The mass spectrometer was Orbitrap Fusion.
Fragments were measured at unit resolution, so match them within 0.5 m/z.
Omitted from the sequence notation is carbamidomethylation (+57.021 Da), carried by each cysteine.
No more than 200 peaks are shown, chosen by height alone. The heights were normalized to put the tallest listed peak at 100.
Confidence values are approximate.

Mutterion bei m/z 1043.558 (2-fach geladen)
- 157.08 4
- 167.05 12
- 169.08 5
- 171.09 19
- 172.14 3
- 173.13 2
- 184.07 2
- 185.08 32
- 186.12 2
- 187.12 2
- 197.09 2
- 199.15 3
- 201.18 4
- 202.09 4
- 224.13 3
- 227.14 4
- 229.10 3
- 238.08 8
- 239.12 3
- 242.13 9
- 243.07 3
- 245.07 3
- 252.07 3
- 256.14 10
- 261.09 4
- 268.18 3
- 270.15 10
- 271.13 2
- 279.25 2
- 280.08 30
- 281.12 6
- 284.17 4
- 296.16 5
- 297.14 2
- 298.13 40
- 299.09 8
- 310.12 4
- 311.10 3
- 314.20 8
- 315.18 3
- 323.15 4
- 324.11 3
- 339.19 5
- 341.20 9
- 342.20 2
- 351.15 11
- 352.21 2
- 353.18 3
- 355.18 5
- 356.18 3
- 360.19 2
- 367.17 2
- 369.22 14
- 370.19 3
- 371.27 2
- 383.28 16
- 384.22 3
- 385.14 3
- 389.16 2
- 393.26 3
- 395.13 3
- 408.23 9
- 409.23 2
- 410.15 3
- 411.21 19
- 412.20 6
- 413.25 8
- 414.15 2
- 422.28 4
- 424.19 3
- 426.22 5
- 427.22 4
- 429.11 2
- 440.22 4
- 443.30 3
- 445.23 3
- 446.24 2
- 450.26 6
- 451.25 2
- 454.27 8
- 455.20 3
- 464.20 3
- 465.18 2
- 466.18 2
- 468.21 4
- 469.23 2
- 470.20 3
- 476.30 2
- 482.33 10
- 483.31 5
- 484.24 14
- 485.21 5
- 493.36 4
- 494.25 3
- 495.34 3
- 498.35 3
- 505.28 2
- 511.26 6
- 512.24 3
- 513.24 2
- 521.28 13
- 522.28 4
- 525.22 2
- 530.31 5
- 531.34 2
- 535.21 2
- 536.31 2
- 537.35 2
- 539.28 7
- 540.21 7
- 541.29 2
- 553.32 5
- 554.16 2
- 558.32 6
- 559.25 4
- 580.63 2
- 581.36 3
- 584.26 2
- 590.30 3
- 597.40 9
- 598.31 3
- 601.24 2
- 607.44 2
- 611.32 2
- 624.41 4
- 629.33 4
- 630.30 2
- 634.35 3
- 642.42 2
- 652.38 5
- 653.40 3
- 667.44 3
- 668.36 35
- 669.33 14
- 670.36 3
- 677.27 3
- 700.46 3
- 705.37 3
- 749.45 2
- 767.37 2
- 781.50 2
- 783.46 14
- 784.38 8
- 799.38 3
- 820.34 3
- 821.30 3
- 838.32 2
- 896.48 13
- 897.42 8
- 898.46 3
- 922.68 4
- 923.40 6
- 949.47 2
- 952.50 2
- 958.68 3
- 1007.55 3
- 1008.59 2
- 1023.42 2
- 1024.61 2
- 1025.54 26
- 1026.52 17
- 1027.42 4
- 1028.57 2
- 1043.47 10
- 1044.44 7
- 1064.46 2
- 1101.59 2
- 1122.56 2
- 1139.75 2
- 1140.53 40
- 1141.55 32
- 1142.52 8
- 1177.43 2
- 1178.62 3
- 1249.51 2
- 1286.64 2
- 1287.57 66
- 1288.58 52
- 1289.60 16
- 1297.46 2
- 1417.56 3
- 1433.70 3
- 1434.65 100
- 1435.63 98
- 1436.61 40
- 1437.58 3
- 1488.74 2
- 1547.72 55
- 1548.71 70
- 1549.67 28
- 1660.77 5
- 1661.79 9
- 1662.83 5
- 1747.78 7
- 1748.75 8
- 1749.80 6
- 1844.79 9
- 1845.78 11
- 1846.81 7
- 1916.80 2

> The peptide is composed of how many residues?
19 residues.

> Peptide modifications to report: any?
Modified: yes (a heavy SILAC label on R19).

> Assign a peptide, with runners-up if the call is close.
AVAPSIIFFDELDALAVER[+10.0083]
Reliability: very strong, 99%

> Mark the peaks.
y1-H2O at 167.05; b2 at 171.09; y1 at 185.08; b3-H2O at 224.13; b3 at 242.13; y2-H2O at 296.16; y2 at 314.20; b4 at 339.19; b5-H2O at 408.23; b5-H2O M+1 at 409.23; y3 at 413.25; y3 M+1 at 414.15; b5 at 426.22; y4 at 484.24; y4 M+1 at 485.21; a6 at 511.26; b6-H2O at 521.28; b6-H2O M+1 at 522.28; b6 at 539.28; y5 at 597.40; y5 M+1 at 598.31; a7 at 624.41; b7-H2O at 634.35; b7 at 652.38; b7 M+1 at 653.40; y6 at 668.36; y6 M+1 at 669.33; b8-H2O at 781.50; y7 at 783.46; y7 M+1 at 784.38; b8 at 799.38; y8 at 896.48; y8 M+1 at 897.42; y9-H2O at 1007.55; y9-H2O M+1 at 1008.59; y9 at 1025.54; y9 M+1 at 1026.52; y10-H2O at 1122.56; y10 at 1140.53; y10 M+1 at 1141.55; y11 at 1287.57; y11 M+1 at 1288.58; y12 at 1434.65; y12 M+1 at 1435.63; y13 at 1547.72; y14 at 1660.77; y15 at 1747.78; y15 M+1 at 1748.75; y16 at 1844.79; y16 M+1 at 1845.78